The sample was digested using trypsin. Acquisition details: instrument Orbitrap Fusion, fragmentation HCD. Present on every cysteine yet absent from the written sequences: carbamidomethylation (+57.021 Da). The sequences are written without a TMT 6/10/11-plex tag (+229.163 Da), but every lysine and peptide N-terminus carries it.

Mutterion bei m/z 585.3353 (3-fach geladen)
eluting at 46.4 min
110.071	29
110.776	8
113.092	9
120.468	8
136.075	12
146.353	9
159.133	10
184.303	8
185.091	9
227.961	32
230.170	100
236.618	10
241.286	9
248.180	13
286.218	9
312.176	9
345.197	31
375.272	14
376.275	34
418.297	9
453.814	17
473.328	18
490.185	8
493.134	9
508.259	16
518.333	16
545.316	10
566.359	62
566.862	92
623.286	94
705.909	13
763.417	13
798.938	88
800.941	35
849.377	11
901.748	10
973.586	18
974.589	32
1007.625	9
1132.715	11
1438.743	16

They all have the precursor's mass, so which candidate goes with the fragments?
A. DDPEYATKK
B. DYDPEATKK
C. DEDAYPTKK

Best fit: B

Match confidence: 0.98
Interpreted peaks: 136.08 [imm(Y)] | 230.17 [whole tag] | 345.20 [b(1)] | 376.28 [y(1)] | 508.26 [b(2)] | 566.36 [y(6)^2] | 623.29 [b(3)] | 849.38 [b(5)]